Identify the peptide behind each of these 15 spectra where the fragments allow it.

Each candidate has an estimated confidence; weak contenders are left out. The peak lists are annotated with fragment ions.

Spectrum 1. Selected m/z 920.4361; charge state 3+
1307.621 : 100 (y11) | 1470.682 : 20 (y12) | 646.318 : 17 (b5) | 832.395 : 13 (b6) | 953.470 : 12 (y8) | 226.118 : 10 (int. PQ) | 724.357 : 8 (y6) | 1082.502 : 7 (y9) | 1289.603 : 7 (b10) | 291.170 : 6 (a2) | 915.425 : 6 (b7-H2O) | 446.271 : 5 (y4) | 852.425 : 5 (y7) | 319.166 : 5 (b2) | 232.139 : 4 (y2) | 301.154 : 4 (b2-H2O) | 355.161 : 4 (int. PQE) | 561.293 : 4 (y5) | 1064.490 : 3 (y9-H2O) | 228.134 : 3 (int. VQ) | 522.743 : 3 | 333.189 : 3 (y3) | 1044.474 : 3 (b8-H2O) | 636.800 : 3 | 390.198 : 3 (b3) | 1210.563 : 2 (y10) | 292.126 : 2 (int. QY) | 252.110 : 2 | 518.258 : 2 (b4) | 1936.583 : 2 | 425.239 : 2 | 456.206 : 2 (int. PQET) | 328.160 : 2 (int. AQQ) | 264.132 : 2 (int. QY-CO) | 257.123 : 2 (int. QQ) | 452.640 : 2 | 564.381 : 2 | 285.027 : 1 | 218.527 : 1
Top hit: (ac)-LYAQQWTEVQYPQETQYDLTGR (very likely, 85%); else none of these (long shot, 15%)
PTMs: acetylation on the N-terminus
Explained intensity: 94%
Stretches of unproven order: L1-Y2, T7-Q10, G21-R22

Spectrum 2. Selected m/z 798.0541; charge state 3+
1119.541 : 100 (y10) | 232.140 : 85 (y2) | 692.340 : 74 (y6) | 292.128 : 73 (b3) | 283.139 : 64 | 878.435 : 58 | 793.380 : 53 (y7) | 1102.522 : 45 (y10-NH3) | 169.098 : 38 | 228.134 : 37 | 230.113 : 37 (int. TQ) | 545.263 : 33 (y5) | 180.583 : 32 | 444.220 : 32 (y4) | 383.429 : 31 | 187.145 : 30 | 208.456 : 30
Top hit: SGFIYTLTSNTSPTQTFTPDGR picked at isotope +1 (very likely, 85%); else none of these (long shot, 15%)
PTMs: none
Explained intensity: 62%
Stretches of unproven order: S1-F3, I4-S12, P13-Q15, P19-D20, G21-R22

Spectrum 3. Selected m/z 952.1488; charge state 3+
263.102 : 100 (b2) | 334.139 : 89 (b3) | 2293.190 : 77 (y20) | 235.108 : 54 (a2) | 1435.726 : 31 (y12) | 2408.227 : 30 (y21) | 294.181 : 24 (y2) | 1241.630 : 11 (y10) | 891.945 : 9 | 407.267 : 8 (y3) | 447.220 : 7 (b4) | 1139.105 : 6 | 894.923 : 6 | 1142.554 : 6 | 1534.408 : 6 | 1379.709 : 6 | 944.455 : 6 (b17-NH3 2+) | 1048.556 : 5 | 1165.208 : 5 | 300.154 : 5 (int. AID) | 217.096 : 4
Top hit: DFAIDPTGNYLLVGHQYTN(deam)DIVIFK (toss-up, 60%); else DFAIDPTGNYLLVGHQ(deam)YTNDIVIFK (long shot, 30%); else none of these (long shot, 10%)

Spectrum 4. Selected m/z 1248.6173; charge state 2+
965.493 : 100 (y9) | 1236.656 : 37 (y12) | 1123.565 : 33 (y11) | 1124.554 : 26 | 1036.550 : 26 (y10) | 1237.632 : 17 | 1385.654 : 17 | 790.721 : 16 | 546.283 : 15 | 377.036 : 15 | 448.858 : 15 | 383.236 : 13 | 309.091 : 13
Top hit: LWSNGETSNSAIISAPGDYSVTVK (toss-up, 60%); else none of these (toss-up, 40%)

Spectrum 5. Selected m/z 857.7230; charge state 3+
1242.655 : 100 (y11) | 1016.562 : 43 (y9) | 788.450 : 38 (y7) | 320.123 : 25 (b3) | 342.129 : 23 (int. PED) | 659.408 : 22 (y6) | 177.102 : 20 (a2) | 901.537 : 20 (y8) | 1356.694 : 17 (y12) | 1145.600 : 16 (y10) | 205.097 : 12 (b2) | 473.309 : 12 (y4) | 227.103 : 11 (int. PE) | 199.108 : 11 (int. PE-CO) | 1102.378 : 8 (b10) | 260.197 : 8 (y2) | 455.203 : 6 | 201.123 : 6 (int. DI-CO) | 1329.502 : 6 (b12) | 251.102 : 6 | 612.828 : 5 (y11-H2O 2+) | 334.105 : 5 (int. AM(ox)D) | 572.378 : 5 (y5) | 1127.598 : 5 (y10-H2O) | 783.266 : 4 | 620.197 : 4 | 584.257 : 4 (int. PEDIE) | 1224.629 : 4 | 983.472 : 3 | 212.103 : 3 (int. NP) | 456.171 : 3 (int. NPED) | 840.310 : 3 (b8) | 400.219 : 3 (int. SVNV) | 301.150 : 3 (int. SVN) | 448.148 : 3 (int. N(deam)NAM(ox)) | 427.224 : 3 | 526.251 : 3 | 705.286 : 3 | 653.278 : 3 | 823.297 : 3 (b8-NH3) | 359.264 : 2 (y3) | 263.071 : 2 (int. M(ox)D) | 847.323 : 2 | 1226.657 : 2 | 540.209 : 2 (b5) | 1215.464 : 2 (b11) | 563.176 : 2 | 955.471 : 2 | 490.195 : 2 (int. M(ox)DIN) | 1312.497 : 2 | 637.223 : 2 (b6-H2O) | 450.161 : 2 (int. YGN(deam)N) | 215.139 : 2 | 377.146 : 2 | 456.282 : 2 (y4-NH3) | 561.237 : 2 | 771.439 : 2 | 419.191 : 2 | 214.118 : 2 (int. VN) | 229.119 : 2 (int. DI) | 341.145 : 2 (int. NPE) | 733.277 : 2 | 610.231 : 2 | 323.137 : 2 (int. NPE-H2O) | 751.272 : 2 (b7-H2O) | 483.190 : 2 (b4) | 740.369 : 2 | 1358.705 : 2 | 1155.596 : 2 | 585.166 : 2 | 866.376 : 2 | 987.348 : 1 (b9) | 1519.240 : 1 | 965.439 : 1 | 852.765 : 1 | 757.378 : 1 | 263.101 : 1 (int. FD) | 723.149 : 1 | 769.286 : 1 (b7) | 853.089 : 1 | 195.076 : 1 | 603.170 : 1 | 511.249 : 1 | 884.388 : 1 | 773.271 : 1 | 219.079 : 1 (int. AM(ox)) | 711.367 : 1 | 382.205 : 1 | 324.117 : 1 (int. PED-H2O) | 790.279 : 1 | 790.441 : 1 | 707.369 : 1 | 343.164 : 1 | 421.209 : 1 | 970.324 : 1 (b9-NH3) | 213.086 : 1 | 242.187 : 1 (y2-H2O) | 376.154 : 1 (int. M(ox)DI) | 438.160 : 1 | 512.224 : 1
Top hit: GFDYGN(deam)NAM(ox)DINPEDIESVNVLK (toss-up, 60%); else GFDYGNN(deam)AM(ox)DINPEDIESVNVLK (long shot, 35%)

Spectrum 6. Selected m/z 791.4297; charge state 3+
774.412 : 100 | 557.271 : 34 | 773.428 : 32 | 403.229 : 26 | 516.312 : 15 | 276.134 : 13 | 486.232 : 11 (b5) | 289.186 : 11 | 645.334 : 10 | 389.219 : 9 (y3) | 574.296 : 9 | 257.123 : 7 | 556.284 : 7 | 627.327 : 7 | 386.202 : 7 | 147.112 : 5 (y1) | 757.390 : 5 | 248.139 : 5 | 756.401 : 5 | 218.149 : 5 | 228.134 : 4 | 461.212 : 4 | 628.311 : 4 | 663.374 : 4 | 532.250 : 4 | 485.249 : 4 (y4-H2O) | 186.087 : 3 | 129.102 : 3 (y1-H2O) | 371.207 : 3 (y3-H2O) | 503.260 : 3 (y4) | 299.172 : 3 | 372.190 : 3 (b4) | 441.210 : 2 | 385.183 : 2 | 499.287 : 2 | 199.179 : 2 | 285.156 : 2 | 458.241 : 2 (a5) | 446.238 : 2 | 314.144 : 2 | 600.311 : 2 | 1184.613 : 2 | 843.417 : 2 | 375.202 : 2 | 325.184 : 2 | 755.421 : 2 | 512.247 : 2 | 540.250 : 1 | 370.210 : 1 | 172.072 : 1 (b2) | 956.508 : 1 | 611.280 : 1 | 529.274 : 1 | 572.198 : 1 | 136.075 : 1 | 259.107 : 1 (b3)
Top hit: NGSLNVEVSLKN(deam)LTSKAINNQK (toss-up, 50%); else NGSLN(deam)VEVSLKNLTSKAINNQK (long shot, 15%); else NGSLNVEVSLKNLTSKAINNQK picked at isotope +1 (long shot, 15%); else none of these (long shot, 20%)

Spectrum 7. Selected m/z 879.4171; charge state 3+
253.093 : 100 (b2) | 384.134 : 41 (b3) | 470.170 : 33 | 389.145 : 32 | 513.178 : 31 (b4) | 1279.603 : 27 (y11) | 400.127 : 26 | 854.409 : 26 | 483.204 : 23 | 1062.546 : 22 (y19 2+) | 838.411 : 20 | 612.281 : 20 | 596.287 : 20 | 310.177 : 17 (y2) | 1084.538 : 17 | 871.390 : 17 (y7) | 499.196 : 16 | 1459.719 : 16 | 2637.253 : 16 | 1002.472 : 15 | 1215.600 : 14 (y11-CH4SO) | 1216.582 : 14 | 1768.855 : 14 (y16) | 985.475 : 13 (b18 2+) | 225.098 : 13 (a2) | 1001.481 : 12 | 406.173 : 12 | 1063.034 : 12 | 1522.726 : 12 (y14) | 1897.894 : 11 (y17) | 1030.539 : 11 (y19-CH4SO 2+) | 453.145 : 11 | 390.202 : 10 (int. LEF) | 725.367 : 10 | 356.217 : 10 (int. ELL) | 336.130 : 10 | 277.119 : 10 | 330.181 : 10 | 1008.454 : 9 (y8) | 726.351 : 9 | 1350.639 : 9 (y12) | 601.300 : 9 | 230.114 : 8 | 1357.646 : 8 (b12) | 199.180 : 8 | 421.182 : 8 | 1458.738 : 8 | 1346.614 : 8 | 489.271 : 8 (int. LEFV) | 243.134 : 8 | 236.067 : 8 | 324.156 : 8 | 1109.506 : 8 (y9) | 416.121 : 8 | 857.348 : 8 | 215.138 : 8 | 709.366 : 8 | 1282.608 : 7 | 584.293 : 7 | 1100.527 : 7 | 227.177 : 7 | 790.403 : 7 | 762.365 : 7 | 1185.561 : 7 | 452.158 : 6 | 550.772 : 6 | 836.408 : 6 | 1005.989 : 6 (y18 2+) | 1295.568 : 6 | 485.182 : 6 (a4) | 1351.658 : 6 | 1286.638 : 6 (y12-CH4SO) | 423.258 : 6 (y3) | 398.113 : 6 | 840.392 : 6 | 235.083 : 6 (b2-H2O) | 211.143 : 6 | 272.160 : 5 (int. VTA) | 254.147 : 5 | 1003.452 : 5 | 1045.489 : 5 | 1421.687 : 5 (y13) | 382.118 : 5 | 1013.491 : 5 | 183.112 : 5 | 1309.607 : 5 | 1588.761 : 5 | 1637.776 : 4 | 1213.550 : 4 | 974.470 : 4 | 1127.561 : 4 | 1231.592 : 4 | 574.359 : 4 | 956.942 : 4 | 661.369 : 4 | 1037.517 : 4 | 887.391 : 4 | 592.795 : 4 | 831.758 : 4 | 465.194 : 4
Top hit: DHMELLEFVTAAGITHGM(ox)DELYK (likely, 75%); else none of these (long shot, 25%)

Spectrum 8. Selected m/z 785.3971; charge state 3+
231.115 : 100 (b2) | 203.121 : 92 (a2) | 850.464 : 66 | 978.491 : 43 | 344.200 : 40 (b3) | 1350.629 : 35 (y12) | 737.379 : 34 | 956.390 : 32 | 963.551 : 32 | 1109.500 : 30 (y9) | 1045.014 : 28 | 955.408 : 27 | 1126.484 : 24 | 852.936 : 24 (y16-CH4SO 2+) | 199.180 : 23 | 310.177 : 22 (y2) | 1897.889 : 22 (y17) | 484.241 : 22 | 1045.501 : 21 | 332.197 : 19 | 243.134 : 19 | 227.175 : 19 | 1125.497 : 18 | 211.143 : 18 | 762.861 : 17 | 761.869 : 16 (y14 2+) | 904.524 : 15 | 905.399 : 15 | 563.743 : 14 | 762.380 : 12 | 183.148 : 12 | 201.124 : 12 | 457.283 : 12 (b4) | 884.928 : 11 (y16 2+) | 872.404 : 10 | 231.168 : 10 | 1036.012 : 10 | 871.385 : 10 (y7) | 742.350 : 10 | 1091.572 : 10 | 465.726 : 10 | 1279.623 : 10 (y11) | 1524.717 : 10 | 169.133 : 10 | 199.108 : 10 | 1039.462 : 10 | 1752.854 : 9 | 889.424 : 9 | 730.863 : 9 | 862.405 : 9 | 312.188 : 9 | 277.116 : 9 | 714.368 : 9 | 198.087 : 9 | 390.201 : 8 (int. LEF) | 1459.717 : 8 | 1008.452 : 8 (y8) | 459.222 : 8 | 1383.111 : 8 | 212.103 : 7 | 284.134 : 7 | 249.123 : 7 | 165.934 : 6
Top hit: MVLLEFVTAAGITHGM(ox)DELYK (near certain, 99%)
PTMs: oxidation on M16
Explained intensity: 37%
Stretches of unproven order: M1-V2, F6-V7, T8-A9, G11-I12, G15-L19, Y20-K21

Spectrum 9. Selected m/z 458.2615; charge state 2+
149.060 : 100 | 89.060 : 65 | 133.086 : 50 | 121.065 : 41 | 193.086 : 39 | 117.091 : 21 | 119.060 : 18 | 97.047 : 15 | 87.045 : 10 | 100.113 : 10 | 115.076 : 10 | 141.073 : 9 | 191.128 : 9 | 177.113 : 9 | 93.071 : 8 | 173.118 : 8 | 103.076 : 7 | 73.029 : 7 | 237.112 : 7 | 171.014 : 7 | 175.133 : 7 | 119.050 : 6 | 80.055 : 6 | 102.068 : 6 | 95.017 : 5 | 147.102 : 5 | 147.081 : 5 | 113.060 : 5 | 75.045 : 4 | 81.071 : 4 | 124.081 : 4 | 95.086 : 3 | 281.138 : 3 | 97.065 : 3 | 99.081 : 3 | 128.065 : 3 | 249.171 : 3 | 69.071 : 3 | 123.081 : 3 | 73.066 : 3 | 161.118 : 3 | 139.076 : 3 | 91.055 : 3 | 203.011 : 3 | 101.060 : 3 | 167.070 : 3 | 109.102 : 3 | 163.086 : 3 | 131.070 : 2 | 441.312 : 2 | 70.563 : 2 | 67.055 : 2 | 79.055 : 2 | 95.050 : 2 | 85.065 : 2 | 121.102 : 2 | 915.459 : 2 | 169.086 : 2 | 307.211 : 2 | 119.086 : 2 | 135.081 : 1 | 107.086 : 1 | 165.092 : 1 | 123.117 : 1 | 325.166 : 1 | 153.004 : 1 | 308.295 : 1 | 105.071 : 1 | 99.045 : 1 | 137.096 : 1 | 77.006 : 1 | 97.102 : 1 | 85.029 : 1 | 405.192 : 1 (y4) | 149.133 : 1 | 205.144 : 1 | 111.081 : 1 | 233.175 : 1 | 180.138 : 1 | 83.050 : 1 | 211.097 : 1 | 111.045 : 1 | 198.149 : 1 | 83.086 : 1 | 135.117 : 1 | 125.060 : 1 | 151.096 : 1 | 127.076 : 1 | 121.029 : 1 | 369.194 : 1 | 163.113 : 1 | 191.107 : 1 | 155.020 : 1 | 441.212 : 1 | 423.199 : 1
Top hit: VIIGAGIGES (long shot, 35%); else none of these (likely, 65%)

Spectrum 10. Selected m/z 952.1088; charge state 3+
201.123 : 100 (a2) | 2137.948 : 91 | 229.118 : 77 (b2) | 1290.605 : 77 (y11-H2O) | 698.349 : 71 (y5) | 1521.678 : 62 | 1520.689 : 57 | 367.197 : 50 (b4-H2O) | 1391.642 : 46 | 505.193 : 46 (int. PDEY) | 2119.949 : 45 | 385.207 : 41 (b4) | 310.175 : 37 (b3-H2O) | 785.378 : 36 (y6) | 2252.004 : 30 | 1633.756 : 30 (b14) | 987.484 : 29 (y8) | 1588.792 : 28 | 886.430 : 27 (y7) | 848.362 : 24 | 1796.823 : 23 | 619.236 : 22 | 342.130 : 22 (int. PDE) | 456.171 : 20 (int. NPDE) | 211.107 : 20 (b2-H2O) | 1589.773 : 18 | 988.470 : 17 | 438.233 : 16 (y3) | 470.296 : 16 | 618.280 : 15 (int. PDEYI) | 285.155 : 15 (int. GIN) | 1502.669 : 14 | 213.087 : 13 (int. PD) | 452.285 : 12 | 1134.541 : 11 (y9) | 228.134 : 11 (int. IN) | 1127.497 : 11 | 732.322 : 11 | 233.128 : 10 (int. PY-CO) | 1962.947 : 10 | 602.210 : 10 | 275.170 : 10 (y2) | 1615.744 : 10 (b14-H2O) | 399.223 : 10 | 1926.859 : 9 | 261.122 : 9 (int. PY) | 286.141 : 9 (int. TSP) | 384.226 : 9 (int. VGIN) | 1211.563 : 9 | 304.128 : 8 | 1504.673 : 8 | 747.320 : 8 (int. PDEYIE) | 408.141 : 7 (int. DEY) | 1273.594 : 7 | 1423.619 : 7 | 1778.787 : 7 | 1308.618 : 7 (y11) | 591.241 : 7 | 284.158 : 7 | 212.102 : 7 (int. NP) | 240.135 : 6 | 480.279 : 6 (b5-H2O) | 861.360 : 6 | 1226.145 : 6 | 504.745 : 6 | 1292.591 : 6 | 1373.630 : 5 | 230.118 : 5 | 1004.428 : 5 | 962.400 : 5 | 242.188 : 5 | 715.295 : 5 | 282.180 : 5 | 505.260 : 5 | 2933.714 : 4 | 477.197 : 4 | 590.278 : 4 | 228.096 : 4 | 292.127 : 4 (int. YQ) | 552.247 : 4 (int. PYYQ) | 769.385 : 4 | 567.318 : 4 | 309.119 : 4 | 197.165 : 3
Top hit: EVVGINPDEYIEM(cam)SSFTTSPYYQK (long shot, 20%); else EVVGINPD(cam)EYIEMSSFTTSPYYQK (long shot, 5%); else none of these (likely, 75%)

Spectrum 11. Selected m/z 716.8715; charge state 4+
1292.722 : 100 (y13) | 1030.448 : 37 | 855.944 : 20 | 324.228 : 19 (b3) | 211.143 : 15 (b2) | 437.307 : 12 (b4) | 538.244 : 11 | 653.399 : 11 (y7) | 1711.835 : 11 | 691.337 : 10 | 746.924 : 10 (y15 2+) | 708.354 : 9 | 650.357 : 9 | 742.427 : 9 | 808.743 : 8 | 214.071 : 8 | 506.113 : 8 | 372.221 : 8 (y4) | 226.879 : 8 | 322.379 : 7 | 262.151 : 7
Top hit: PLIITNAQGSC(cam)GC(cam)TVPTSPKEPIAPGAK (very likely, 90%)
PTMs: carbamidomethylation on C11 and carbamidomethylation on C13
Explained intensity: 52%
Stretches of unproven order: P1-L2, T5-C13, T14-V15, P16-E21, P22-A24, P25-K28

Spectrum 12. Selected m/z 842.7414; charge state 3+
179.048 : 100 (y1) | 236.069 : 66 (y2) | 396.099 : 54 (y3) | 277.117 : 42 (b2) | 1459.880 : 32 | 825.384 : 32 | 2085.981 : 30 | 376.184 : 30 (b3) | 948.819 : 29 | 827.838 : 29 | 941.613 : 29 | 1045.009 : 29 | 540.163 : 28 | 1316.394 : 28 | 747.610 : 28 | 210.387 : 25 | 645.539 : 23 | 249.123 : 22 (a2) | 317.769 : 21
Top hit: EFVFVNNGTKPLIITNAQGSC(cam)GC(cam) (very likely, 90%)
PTMs: carbamidomethylation on C21 and carbamidomethylation on C23
Explained intensity: 46%
Stretches of unproven order: E1-F2, F4-S20

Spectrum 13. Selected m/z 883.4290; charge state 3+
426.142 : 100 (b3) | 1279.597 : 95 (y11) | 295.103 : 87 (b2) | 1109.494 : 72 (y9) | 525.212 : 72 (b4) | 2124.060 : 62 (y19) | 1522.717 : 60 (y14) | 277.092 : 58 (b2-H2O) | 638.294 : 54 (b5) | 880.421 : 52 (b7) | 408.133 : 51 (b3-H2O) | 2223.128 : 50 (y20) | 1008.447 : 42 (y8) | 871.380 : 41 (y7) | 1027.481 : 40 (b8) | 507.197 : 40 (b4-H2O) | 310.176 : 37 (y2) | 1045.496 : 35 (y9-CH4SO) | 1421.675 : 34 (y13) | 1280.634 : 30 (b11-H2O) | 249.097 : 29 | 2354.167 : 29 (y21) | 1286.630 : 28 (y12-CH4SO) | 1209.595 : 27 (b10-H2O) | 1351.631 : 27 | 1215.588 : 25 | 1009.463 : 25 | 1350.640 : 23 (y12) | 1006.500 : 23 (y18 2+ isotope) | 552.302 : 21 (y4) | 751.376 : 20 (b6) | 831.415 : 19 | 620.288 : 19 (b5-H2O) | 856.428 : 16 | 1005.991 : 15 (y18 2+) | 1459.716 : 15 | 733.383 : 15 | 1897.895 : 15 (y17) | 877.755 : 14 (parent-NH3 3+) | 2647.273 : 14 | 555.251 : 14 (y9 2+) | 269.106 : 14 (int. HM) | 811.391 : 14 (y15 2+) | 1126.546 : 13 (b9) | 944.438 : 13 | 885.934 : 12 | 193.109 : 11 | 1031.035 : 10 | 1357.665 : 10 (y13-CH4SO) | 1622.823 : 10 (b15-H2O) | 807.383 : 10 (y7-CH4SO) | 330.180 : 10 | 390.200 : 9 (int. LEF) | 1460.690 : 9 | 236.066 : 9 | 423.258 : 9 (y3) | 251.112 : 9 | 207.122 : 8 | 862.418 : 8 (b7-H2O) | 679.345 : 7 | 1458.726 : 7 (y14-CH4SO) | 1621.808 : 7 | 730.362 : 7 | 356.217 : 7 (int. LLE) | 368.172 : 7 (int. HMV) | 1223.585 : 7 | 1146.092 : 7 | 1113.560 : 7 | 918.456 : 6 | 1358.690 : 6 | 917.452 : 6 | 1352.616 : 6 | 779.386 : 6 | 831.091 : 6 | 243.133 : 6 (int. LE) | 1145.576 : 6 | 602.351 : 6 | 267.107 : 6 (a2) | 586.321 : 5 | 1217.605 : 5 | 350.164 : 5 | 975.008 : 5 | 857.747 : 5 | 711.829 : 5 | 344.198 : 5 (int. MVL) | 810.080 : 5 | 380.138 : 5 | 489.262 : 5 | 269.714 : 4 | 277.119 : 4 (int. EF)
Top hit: (ac)-DHMVLLEFVTAAGITHGM(ox)DELYK (very likely, 85%); else none of these (long shot, 15%)
PTMs: acetylation on the N-terminus and oxidation on M18
Explained intensity: 78%
Stretches of unproven order: D1-H2, G13-I14, G17-D19, Y22-K23

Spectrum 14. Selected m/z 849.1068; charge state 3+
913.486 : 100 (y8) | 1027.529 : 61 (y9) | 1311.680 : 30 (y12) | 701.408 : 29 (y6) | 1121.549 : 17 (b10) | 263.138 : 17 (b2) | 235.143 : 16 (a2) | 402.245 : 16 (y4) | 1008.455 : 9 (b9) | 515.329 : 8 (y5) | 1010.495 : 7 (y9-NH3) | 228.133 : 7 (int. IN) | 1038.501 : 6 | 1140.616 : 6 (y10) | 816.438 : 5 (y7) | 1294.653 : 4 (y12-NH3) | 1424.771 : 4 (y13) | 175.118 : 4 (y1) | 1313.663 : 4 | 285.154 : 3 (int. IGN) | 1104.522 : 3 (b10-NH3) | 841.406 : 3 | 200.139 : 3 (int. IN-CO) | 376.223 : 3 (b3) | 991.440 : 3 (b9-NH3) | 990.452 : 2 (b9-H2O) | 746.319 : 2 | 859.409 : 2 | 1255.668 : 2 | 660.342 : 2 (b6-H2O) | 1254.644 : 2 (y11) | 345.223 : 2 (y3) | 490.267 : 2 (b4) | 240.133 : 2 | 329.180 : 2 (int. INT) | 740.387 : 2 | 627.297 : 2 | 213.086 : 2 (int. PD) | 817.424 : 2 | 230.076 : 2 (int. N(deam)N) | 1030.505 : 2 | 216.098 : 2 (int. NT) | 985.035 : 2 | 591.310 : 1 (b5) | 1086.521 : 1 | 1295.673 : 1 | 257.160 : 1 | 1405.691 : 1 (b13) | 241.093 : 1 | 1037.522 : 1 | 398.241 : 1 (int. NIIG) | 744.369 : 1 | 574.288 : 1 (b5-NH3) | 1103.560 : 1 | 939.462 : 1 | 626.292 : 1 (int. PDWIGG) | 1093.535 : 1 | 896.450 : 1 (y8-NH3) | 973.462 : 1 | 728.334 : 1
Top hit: YVINTSTN(deam)NIIGNINPDWIGGIR (toss-up, 50%); else YVINTSTNN(deam)IIGNINPDWIGGIR (toss-up, 45%)

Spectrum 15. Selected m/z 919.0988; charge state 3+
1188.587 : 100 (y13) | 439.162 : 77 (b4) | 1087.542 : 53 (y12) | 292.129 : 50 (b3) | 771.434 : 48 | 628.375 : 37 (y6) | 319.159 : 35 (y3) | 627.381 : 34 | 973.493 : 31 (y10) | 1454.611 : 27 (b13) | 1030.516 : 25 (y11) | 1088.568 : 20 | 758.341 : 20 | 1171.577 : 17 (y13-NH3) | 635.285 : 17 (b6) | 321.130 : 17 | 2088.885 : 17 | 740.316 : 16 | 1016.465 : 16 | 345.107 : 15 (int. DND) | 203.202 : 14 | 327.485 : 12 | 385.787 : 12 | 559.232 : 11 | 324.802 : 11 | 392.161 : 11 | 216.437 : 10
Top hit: AGYM(ox)PVNFLTDNDITGGNSGSPVLN(deam)GK (toss-up, 45%); else AGYM(ox)PVNFLTDNDITGGN(deam)SGSPVLNGK (toss-up, 40%)

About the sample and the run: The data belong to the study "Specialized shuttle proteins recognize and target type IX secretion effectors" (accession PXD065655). The analysed material came from Flavobacterium johnsoniae. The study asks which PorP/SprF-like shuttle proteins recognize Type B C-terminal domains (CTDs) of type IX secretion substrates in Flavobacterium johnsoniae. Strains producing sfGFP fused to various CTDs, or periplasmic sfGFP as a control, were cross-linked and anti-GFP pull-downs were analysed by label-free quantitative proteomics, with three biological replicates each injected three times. Enzymatic digestion was performed using trypsin. Analysis was carried out on Q Exactive Plus. Fragment peaks have been charge-reduced to 1+ wherever their charge could be determined.